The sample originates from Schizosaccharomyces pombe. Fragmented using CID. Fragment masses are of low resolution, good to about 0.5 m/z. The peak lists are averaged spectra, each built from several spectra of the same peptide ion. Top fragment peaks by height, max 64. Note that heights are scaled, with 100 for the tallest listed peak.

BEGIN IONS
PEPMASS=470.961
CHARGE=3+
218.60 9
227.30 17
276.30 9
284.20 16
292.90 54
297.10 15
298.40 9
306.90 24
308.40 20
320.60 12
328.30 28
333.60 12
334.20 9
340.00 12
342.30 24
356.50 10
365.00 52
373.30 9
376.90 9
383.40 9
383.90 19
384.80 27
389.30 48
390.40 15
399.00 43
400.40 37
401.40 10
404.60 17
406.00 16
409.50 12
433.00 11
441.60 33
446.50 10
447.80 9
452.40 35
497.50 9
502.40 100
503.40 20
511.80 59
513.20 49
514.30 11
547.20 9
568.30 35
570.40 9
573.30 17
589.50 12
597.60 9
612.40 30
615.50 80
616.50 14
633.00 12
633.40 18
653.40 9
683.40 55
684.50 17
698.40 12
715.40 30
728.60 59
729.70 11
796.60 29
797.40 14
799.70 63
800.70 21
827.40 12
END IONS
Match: IRNEVALLLLEK
Conf.: almost certain
Modifications: none; Molecular formula: C64H115N17O18; Backbone bonds with an ion: 8 of 11; Protein: m7GpppX diphosphatase (nhm1, Q9P7C9); Position in protein: 36-47; Organism: Schizosaccharomyces pombe; Residues whose order the peaks leave open: I1-E4
Peak identities: y(2) (276.30); b(5) 2+ (306.90); y(5) 2+ (308.40); b(6) 2+ (342.30); y(6) 2+ (365.00); y(3) (389.30); y(3) iso1 (390.40); b(7) 2+ (399.00); y(7) 2+ (400.40); y(4) (502.40); y(4) iso1 (503.40); b(9) 2+ (511.80); b(4) (513.20); b(10) 2+ (568.30); b(5) (612.40); y(5) (615.50); y(5) iso1 (616.50); b(11) 2+ (633.00); b(6) (683.40); b(6) iso1 (684.50); y(6) (728.60); y(6) iso1 (729.70); b(7) (796.60); b(7) iso1 (797.40); y(7) (799.70); y(7) iso1 (800.70)